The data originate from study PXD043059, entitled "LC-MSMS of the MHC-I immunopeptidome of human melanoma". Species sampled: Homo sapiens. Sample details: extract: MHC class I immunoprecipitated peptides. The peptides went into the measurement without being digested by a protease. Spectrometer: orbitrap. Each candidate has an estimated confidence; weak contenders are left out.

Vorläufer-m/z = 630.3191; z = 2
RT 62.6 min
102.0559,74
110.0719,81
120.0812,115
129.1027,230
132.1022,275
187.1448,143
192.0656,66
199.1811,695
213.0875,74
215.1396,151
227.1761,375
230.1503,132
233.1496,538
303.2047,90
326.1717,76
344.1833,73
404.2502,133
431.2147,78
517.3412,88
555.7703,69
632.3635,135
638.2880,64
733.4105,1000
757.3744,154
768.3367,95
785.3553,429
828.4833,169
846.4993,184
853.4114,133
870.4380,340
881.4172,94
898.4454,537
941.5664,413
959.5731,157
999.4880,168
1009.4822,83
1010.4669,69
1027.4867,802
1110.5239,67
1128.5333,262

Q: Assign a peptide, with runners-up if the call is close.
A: KEHENFLETI 0.99

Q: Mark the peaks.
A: Imm-E (102.0559) | Imm-H (110.0719) | Imm-F (120.0812) | y1 (132.1022) | y2-H2O (215.1396) | a2 (230.1503) | y2 (233.1496) | y3-H2O (344.1833) | b9-H2O^2+ (555.7703) | b5 (638.2880) | b6-NH3 (768.3367) | b6 (785.3553) | b7-NH3 (881.4172) | b7 (898.4454) | a8 (999.4880) | b8-H2O (1009.4822) | b8-NH3 (1010.4669) | b8 (1027.4867) | b9-H2O (1110.5239) | b9 (1128.5333)

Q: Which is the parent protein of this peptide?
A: DNA excision repair protein ERCC-5 (ERCC5, P28715), residues 609 to 618.